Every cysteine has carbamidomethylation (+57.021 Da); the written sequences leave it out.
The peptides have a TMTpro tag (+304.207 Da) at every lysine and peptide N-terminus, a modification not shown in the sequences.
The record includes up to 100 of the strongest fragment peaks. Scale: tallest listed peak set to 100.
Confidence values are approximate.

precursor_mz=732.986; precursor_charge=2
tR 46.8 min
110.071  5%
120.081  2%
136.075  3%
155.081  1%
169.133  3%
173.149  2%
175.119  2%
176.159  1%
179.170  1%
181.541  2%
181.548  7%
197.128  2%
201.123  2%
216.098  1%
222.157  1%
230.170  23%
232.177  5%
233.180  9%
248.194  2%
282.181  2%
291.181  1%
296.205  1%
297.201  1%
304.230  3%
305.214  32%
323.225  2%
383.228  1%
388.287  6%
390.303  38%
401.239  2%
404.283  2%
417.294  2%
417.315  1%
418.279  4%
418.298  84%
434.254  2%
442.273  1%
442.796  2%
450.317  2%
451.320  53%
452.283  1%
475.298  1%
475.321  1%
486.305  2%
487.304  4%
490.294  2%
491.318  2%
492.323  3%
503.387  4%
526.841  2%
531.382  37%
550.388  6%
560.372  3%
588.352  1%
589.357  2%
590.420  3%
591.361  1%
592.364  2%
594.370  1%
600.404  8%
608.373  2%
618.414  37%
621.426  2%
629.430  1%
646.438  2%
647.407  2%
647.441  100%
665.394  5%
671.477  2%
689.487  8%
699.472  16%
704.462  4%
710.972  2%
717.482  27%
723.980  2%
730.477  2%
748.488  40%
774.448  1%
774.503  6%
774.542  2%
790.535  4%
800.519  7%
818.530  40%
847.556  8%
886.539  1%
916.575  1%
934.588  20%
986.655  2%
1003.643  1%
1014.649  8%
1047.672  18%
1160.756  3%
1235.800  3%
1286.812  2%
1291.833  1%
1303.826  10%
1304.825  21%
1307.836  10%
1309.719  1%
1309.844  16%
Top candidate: IISVTPVK [99%]
Theoretical neutral mass: 1463.9572 Da; Intensity explained: 73%; Bond coverage: 7 of 7; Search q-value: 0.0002; Source protein: Sister chromatid cohesion protein PDS5 homolog A (Pds5a, Q6A026); Location: 1203-1210; Taxon: Mus musculus
Assignments:
int. PV-CO 169.133
int. PV 197.128
int. IS 201.123
whole tag 305.214
a1 390.303
int. ISVT 401.239
b1 418.298
y1 451.320
a2 503.387
b2 531.382
y2 550.388
a3 590.420
b3-H2O 600.404
b3 618.414
y3-H2O 629.430
y3 647.441
a4 689.487
b4-H2O 699.472
b4 717.482
precursor-H2O++ 723.980
y4-H2O 730.477
y4 748.488
a5 790.535
b5-H2O 800.519
b5 818.530
y5 847.556
y6-H2O 916.575
y6 934.588
a7 986.655
b7 1014.649
y7 1047.672

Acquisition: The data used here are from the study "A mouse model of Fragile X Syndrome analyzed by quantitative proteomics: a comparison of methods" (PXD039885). The sample under study is from Mus musculus. Protease used: trypsin. The spectra come from Orbitrap Eclipse, and fragmentation was by HCD.